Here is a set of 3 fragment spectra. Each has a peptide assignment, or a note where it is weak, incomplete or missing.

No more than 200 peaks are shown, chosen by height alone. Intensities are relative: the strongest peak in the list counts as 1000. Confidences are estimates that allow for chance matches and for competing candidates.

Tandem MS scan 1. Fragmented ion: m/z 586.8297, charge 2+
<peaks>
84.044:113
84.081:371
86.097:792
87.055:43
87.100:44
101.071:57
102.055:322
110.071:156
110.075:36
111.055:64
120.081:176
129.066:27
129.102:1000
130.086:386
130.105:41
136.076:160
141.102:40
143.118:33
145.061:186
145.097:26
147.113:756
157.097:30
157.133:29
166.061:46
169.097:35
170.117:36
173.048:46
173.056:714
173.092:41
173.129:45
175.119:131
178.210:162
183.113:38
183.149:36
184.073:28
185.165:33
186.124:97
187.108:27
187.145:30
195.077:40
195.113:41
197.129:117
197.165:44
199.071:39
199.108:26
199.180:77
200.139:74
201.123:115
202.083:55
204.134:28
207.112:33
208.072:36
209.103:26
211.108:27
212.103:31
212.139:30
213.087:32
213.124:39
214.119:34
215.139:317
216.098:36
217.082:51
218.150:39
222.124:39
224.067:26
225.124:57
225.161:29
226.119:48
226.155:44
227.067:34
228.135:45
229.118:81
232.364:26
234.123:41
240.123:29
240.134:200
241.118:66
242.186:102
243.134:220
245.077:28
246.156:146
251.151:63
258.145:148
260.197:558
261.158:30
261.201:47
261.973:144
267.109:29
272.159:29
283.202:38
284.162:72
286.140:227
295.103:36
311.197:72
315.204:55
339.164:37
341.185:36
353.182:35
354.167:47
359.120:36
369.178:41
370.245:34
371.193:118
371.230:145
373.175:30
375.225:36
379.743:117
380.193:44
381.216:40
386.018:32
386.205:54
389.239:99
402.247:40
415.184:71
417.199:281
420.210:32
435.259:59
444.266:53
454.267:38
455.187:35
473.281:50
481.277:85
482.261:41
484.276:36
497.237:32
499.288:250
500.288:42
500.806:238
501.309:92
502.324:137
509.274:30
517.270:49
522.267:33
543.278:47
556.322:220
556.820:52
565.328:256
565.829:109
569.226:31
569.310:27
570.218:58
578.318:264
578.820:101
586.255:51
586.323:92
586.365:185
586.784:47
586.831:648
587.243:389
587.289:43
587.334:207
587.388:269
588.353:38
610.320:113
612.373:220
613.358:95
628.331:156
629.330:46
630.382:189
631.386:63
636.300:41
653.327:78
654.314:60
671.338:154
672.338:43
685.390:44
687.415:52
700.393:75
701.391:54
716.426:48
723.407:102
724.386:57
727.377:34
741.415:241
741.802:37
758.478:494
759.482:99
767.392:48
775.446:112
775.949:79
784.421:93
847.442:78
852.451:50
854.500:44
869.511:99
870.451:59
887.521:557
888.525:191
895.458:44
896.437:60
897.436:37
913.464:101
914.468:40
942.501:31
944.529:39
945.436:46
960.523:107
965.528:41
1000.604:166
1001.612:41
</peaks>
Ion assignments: y1+ +K 147.113, y2+ +I 260.197, y3+ +E 389.239, y4+ +I 502.324, y5+ +Q 630.382, y6+ +K 758.478, y6++ 379.743, y7+ +E 887.521, y7++ 444.266, y8+ +I 1000.604, y8++ 500.806, y1-H2O+ 129.102, y1-NH3+ 130.086, y2-H2O+ 242.186, y3-H2O+ 371.230, y5-H2O+ 612.373, y5-NH3+ 613.358, y7-H2O+ 869.511, y7-H2O++ 435.259, int QIE-H2O 353.182, int KQI 370.245, int QIE 371.193, int EKQ 386.205, int QIEI 484.276, int IEKQ 499.288, immonium E-H2O 84.044, immonium K-NH3 84.081, immonium L/I 86.097, immonium Q 101.071, immonium E 102.055, immonium L/I M+1 87.100, y1-H2O+ M+1 130.105, y2+ M+1 261.201, int IEKQ M+1 500.288, y8++ M+1 501.309, y5+ M+1 631.386, y6+ M+1 759.482, y7+ M+1 888.525, y8+ M+1 1001.612
Ranking:
1) [+42.0106]-EIEKQIEIK via the M+1 peak, probability 90%
Formula: C52H90N12O18; Matched intensity: 39%; Observed mass: 1171.645 Da (M+1 peak)

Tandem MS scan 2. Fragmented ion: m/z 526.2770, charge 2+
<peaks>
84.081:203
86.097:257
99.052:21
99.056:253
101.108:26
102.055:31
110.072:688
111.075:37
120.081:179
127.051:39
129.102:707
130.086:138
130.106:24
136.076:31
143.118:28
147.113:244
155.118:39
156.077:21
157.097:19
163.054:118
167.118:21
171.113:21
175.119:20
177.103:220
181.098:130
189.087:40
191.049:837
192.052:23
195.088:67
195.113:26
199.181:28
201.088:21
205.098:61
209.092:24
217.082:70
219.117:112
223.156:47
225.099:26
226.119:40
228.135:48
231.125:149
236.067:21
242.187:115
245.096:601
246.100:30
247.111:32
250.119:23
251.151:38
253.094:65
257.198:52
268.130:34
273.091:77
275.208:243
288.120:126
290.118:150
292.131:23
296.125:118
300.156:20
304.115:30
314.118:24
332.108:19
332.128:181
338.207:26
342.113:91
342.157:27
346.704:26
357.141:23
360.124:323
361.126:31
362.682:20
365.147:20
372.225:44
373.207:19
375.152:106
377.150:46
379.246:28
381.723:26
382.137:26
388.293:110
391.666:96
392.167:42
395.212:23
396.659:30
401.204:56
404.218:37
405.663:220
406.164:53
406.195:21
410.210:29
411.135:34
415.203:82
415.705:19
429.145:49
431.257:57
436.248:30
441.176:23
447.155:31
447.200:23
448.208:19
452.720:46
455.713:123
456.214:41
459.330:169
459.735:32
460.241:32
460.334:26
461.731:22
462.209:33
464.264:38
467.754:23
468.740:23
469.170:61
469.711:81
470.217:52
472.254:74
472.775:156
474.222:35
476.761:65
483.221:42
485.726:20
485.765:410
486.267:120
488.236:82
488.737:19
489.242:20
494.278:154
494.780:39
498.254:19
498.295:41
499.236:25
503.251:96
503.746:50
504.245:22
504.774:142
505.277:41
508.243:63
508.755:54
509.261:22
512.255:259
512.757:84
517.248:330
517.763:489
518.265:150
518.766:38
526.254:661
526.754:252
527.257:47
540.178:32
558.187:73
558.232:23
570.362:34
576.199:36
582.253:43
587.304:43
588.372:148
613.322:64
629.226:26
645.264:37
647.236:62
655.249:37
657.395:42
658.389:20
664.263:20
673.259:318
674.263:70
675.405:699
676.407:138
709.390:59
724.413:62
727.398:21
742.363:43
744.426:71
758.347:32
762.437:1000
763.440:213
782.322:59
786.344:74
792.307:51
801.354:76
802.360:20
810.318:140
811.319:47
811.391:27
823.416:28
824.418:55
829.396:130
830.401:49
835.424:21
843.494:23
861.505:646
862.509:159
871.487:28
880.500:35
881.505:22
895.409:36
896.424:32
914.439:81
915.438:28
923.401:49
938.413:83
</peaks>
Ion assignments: y1+ +K 147.113, y2+ +K 275.208, y3+ +L 388.293, y4+ +A 459.330, y5+ +E 588.372, y6+ +S 675.405, y6++ 338.207, y7+ +S 762.437, y7++ 381.723, y8+ +V 861.505, y8++ 431.257, y1-H2O+ 129.102, y1-NH3+ 130.086, y2-H2O+ 257.198, y5-H2O+ 570.362, y6-H2O+ 657.395, y7-H2O+ 744.426, y7-NH3++ 373.207, y8-H2O+ 843.494, b7-H2O+ 758.347, int SEA 288.120, int SSE 304.115, int SSEA 375.152, int SEAL 401.204, immonium K-NH3 84.081, immonium L/I 86.097, immonium K 101.108, immonium E 102.055, y1-H2O+ M+1 130.106, y4+ M+1 460.334, y6-H2O+ M+1 658.389, y6+ M+1 676.407, y7+ M+1 763.440, y8+ M+1 862.509
Ranking:
1) [+42.0106]-M[+15.9949]VSSEALKK via the M+1 peak, probability 90%
Formula: C44H79N11O16S; Matched intensity: 30%; Observed mass: 1050.539 Da (M+1 peak)

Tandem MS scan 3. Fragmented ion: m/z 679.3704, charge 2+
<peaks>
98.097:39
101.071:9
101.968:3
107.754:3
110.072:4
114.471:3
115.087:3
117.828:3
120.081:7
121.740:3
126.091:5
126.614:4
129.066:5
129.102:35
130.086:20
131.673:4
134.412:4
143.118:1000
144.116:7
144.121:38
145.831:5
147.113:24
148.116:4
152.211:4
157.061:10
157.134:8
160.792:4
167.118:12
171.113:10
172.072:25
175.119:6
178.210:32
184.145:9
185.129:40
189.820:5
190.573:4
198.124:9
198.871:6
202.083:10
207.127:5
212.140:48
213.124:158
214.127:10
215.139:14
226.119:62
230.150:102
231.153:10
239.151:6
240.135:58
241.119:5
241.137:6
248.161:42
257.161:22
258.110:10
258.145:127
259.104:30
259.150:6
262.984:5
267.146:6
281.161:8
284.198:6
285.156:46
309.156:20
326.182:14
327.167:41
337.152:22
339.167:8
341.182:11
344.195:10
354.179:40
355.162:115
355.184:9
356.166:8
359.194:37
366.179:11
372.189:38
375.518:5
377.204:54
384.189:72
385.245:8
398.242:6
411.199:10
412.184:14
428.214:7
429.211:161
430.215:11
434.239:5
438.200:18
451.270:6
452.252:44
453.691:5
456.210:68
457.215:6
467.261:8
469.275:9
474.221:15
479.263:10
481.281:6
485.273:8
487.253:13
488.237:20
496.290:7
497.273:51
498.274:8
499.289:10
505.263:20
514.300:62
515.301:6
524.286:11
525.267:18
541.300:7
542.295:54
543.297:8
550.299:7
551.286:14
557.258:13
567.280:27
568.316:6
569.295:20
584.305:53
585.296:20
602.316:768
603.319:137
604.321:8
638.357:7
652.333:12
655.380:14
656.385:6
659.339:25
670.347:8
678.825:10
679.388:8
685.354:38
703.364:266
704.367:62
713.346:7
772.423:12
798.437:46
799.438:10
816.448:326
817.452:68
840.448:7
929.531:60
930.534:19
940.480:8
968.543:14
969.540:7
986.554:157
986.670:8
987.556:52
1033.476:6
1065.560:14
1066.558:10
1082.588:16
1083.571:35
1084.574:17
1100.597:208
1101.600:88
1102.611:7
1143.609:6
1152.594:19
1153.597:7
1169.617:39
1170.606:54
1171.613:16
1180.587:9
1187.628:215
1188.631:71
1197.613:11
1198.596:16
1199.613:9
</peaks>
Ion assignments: no ion series assigned
Ranking: no confident match
Observed mass: 1356.726 Da

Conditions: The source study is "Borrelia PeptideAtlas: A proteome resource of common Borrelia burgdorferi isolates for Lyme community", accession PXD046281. Sample source (organism): Borreliella burgdorferi. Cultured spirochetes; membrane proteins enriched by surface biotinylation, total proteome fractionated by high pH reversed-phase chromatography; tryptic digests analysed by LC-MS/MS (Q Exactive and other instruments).